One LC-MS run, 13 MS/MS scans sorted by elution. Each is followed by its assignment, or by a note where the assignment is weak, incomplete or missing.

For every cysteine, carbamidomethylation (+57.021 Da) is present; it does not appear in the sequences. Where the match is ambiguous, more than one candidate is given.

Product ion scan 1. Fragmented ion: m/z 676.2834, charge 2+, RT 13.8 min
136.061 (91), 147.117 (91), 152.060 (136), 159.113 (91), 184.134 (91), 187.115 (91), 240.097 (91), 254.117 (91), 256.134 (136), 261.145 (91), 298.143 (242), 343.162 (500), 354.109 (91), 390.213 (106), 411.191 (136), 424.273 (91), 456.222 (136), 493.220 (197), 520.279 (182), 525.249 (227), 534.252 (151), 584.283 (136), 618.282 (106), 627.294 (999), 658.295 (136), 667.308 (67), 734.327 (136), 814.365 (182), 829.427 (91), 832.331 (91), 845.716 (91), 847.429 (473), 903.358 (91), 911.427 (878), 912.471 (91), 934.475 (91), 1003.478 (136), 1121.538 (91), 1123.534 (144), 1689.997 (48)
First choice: SVS(ph)SPFM(ox)NTASK
Assignment confidence: 0.65
Alternative assignments: S(ph)VSSPFM(ox)NTASK 0.25; SVSS(ph)PFM(ox)NTASK 0.05
Too few site-determining ions to place the modification firmly.
Precursor neutral mass: 1350.552 Da
Matched peaks for the leading candidate: 159.113: a(2); 256.134: b(3)-98; 343.162: b(4)-98; 354.109: b(3); 456.222: y(8)(2+); 520.279: y(5); 534.252: y(10)-98(2+); 627.294: prec-98(2+); 667.308: y(6); 734.327: b(7)-98; 814.365: y(7); 847.429: y(8)-64; 911.427: y(8)

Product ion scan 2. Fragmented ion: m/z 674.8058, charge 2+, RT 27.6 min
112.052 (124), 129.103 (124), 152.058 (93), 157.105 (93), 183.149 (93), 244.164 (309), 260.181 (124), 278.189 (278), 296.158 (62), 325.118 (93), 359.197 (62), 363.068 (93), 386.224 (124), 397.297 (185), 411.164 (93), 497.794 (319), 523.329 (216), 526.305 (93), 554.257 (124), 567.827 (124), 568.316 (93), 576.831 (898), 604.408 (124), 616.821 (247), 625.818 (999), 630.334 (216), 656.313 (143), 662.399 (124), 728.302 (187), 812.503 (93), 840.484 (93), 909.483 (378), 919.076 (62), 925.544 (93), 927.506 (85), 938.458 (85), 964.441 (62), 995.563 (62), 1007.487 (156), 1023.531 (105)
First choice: T(ph)GSFVRPIS(ph)PK
Assignment confidence: 0.75
Alternative assignments: TGS(ph)FVRPIS(ph)PK 0.10
Too few site-determining ions to place the modification firmly.
Precursor neutral mass: 1347.597 Da
Matched peaks for the leading candidate: 129.103: y(1)-18; 244.164: y(2); 411.164: y(3); 523.329: y(5)-98; 625.818: prec-98(2+); 630.334: b(6)-98; 728.302: b(6); 840.484: b(8)-98; 925.544: y(8)-98; 938.458: b(8); 1007.487: b(9)-98; 1023.531: y(8)

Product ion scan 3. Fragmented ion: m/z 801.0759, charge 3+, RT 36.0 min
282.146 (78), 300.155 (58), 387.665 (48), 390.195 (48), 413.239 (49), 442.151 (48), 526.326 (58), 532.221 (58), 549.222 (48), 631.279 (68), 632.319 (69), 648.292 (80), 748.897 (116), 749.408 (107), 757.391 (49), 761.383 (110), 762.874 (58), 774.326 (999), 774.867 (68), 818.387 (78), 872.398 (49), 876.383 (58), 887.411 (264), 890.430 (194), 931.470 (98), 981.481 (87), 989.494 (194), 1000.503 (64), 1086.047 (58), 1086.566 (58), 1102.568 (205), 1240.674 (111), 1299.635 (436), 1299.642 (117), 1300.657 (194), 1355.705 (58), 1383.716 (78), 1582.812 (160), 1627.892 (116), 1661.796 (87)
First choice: QYADAVIEVLPTTLIPDDNEGK
Assignment confidence: 0.90
Share of listed intensity explained: 62%
Precursor neutral mass: 2400.206 Da
Residues whose order the peaks leave open: Q1-A5, P11-T12, P16-K22
Matched peaks: 282.146: int. PTT-18; 300.155: int. PTT; 387.665: y(7)(2+); 413.239: int. AVIE; 526.326: int. PTTLI; 549.222: b(5); 631.279: b(6)-17; 648.292: b(6); 761.383: b(7); 774.326: y(7); 872.398: b(8)-18; 887.411: y(8); 890.430: b(8); 989.494: b(9); 1000.503: y(9); 1102.568: b(10); 1299.642: y(12); 1300.657: b(12); 1383.716: b(13)-18; 1627.892: b(15)

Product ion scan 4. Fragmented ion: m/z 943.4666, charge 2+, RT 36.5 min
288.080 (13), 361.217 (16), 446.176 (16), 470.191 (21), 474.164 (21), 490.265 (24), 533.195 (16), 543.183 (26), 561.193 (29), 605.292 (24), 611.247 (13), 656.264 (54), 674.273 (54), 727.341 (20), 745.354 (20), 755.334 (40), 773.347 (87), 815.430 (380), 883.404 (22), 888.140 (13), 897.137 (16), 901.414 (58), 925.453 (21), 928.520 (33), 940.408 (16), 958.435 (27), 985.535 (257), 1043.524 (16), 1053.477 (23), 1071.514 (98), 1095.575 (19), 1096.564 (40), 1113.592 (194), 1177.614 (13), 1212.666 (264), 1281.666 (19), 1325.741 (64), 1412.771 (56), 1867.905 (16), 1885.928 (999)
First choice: RY(ph)MGTIVGISDLDPLR
Assignment confidence: 0.35
Alternative assignments: RYMGT(ph)IVGISDLDPLR 0.25
Too few site-determining ions to place the modification firmly.
Precursor neutral mass: 1884.919 Da
Matched peaks for the leading candidate: 815.430: y(7); 883.404: b(7)-18; 901.414: b(7); 928.520: y(8); 940.408: b(8)-18; 958.435: b(8); 985.535: y(9); 1043.524: a(9); 1053.477: b(9)-18; 1071.514: b(9)

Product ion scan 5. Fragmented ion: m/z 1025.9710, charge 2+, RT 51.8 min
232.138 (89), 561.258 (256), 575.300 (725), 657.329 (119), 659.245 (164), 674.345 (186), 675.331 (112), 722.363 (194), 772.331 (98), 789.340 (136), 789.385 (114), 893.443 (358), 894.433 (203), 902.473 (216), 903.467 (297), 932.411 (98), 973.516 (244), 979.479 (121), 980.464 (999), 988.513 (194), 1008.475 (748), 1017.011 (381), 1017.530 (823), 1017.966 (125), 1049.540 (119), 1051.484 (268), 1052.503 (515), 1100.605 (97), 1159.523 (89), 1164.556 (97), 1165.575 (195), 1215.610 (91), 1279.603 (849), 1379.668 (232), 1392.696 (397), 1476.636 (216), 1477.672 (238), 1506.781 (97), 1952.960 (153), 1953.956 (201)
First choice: S(ph)YTNLLDLASGNFPVM(ox)GR
Assignment confidence: 0.80
Alternative assignments: SYT(ph)NLLDLASGNFPVM(ox)GR 0.15
Too few site-determining ions to place the modification firmly.
Precursor neutral mass: 2049.927 Da
Matched peaks for the leading candidate: 232.138: y(2); 561.258: b(5)-98; 575.300: y(5); 659.245: b(5); 674.345: b(6)-98; 722.363: y(6); 772.331: b(6); 789.385: b(7)-98; 893.443: y(8); 902.473: b(8)-98; 973.516: b(9)-98; 980.464: y(9); 1051.484: y(10); 1215.610: y(12)-64; 1279.603: y(12); 1392.696: y(13); 1476.636: b(13)

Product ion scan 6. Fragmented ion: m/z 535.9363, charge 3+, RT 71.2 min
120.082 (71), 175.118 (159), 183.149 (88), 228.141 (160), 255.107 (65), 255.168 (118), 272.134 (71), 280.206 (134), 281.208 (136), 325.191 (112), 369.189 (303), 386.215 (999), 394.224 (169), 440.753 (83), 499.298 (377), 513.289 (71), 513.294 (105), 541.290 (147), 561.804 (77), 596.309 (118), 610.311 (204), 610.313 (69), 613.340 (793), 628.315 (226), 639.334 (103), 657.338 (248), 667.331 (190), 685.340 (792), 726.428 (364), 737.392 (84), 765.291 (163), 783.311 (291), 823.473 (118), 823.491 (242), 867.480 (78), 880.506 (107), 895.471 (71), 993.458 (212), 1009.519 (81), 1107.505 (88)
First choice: RAPS(ph)FSGPLNLPNR
Assignment confidence: 0.95
Share of listed intensity explained: 73%
Precursor neutral mass: 1604.787 Da
Residues whose order the peaks leave open: R1-A2, P3-S6, P12-N13
Matched peaks: 120.082: immonium F; 175.118: y(1); 228.141: b(2); 272.134: y(2)-17; 369.189: y(3)-17; 386.215: y(3); 394.224: b(4)-98; 440.753: y(8)(2+); 499.298: y(4); 541.290: b(5)-98; 561.804: b(11)-98(2+); 596.309: y(5)-17; 613.340: y(5); 628.315: b(6)-98; 685.340: b(7)-98; 726.428: y(6); 783.311: b(7); 823.473: y(7); 880.506: y(8); 895.471: b(9)-98; 993.458: b(9); 1009.519: b(10)-98; 1107.505: b(10)

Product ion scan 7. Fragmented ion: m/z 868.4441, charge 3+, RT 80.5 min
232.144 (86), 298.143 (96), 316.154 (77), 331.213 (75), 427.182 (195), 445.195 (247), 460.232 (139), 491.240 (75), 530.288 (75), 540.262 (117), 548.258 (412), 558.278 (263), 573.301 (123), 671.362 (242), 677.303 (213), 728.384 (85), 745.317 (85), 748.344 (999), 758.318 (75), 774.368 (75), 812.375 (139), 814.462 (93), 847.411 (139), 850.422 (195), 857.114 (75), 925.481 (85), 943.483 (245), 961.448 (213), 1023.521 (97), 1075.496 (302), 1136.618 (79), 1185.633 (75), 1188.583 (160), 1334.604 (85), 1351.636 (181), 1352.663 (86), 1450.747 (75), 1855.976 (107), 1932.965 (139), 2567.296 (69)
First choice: DVTELIGNTPLVYLNNVAEGCVGR
Assignment confidence: 0.99
Share of listed intensity explained: 76%
Precursor neutral mass: 2602.310 Da
Residues whose order the peaks leave open: D1-T3, N8-T9, P10-V12, G23-R24
Matched peaks: 232.144: y(2); 298.143: b(3)-18; 316.154: b(3); 331.213: y(3); 427.182: b(4)-18; 445.195: b(4); 491.240: y(4); 540.262: b(5)-18; 548.258: y(5); 558.278: b(5); 671.362: b(6); 677.303: y(6); 728.384: b(7); 748.344: y(7); 847.411: y(8); 943.483: b(9); 961.448: y(9); 1023.521: y(19)(2+); 1075.496: y(10); 1188.583: y(11); 1334.604: y(12)-17; 1351.636: y(12); 1855.976: b(17); 1932.965: y(18)

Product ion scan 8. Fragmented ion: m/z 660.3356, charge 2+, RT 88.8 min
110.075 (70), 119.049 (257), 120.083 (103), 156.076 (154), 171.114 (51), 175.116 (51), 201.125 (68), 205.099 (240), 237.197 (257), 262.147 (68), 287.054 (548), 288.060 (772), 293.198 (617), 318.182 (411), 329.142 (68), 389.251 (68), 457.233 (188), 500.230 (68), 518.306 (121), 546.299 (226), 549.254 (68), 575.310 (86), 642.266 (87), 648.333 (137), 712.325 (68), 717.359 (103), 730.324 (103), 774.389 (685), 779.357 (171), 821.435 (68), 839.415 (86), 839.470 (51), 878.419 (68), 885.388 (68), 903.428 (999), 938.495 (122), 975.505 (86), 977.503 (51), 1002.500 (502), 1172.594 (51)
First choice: M(ox)LREVEEIER
Assignment confidence: 0.90
Share of listed intensity explained: 24%
Precursor neutral mass: 1318.657 Da
Residues whose order the peaks leave open: M1-E6, I8-E9
Matched peaks: 175.116: y(1); 546.299: y(4); 774.389: b(6); 903.428: b(7)

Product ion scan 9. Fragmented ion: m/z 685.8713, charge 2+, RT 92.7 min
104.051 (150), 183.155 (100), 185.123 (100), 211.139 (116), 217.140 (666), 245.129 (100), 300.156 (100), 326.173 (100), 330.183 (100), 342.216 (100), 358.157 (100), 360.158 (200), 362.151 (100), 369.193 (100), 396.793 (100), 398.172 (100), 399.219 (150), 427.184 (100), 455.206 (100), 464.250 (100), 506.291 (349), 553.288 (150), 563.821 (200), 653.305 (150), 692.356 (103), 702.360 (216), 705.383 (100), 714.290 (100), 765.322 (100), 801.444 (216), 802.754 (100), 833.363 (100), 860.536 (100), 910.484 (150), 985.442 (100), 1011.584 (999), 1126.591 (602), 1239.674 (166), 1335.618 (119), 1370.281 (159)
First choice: MIDPIVNELAQK
Assignment confidence: 0.90
Share of listed intensity explained: 52%
Precursor neutral mass: 1369.728 Da
Residues whose order the peaks leave open: P4-I5, N7-K12
Matched peaks: 104.051: immonium M; 217.140: a(2); 245.129: b(2); 360.158: b(3); 506.291: y(9)(2+); 702.360: y(6); 801.444: y(7); 1011.584: y(9); 1126.591: y(10); 1239.674: y(11)

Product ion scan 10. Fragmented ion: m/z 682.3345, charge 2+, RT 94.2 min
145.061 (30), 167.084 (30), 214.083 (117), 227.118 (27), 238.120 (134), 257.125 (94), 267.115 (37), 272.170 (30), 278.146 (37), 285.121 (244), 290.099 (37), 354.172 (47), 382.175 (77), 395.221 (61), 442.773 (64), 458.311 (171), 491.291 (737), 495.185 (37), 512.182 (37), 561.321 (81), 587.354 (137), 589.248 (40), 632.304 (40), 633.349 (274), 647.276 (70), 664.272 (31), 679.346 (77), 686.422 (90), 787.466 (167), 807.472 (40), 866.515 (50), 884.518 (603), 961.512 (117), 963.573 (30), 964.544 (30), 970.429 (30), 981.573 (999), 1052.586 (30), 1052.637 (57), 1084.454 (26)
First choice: SGS(ph)APPTVEGLLR
Assignment confidence: 0.98
Share of listed intensity explained: 77%
Precursor neutral mass: 1362.654 Da
Residues whose order the peaks leave open: S1-G2, S3-A4, G10-R13
Matched peaks: 145.061: b(2); 214.083: b(3)-98; 285.121: b(4)-98; 382.175: b(5)-98; 458.311: y(4); 491.291: y(9)(2+); 561.321: y(11)-98(2+); 587.354: y(5); 633.349: prec-98(2+); 679.346: b(8)-98; 686.422: y(6); 787.466: y(7); 866.515: y(8)-18; 884.518: y(8); 963.573: y(9)-18; 964.544: y(9)-17; 981.573: y(9)

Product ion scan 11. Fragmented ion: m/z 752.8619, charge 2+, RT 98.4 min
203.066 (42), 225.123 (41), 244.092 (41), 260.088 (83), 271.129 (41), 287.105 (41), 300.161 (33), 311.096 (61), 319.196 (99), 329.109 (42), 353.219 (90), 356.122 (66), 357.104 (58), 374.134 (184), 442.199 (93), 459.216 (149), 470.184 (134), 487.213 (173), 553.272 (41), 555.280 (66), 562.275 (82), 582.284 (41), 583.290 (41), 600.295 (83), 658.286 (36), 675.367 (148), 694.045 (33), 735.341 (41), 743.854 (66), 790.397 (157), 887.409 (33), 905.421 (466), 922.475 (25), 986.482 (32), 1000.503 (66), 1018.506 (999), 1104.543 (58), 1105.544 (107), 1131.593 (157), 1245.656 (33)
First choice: SDGNILDDLNEATK
Assignment confidence: 0.99
Share of listed intensity explained: 75%
Precursor neutral mass: 1503.709 Da
Residues whose order the peaks leave open: S1-D2, N10-E11, A12-K14
Matched peaks: 203.066: b(2); 244.092: int. NE; 260.088: b(3); 319.196: y(3); 356.122: b(4)-18; 357.104: b(4)-17; 374.134: b(4); 470.184: b(5)-17; 487.213: b(5); 562.275: y(5); 582.284: b(6)-18; 600.295: b(6); 675.367: y(6); 743.854: prec-18(2+); 790.397: y(7); 887.409: y(8)-18; 905.421: y(8); 1000.503: y(9)-18; 1018.506: y(9); 1131.593: y(10); 1245.656: y(11)

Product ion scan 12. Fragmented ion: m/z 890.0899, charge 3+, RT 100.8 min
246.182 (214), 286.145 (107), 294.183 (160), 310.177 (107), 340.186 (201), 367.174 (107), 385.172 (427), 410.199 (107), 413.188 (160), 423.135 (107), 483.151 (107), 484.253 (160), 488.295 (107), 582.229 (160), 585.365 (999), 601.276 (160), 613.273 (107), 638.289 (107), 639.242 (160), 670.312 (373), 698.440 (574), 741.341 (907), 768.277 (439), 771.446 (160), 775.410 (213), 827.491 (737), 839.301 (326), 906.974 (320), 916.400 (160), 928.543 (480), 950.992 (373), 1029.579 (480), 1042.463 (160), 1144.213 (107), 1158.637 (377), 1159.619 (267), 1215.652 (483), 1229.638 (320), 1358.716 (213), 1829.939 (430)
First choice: AT(ph)TEVGEAPATTTEAETTELPEIVK
Assignment confidence: 0.60
Alternative assignments: ATT(ph)EVGEAPATTTEAETTELPEIVK 0.40
Too few site-determining ions to place the modification firmly.
Precursor neutral mass: 2667.248 Da
Matched peaks for the leading candidate: 246.182: y(2); 340.186: int. ELP; 385.172: b(4)-98; 483.151: b(4); 585.365: y(5); 639.242: b(6); 670.312: b(7)-98; 698.440: y(6); 741.341: b(8)-98; 768.277: b(7); 827.491: y(7); 906.974: y(17)-17(2+); 928.543: y(8); 950.992: y(18)(2+); 1029.579: y(9); 1158.637: y(10); 1358.716: y(12); 1829.939: y(17)

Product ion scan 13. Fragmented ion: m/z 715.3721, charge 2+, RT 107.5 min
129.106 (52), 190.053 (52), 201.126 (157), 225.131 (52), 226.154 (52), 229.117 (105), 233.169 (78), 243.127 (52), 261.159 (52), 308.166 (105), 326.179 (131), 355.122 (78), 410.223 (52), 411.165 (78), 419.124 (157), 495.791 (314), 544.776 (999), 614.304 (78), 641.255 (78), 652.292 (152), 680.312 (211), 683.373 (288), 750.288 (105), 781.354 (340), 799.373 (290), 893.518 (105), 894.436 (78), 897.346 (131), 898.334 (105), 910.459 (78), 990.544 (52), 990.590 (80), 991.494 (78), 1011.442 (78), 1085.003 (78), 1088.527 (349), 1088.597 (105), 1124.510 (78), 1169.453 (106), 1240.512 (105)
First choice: DLLPPLPTTAS(ph)PK
Assignment confidence: 0.95
Share of listed intensity explained: 53%
Precursor neutral mass: 1428.730 Da
Residues whose order the peaks leave open: D1-L2, P7-A10, S11-K13
Matched peaks: 201.126: a(2); 226.154: y(2)-18; 229.117: b(2); 411.165: y(3); 495.791: y(10)-98(2+); 544.776: y(10)(2+); 683.373: y(7)-98; 781.354: y(7); 893.518: y(9)-98; 894.436: y(8); 991.494: y(9); 1088.527: y(10); 1088.597: b(11)-98

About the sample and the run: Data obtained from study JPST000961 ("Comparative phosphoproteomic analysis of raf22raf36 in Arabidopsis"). This one is from Arabidopsis thaliana. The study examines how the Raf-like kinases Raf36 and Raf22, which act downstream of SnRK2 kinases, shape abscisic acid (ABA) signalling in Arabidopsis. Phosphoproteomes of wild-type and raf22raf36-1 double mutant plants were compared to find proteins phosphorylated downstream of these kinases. The proteins underwent trypsin digestion. Note that the instrument was TripleTOF 5600.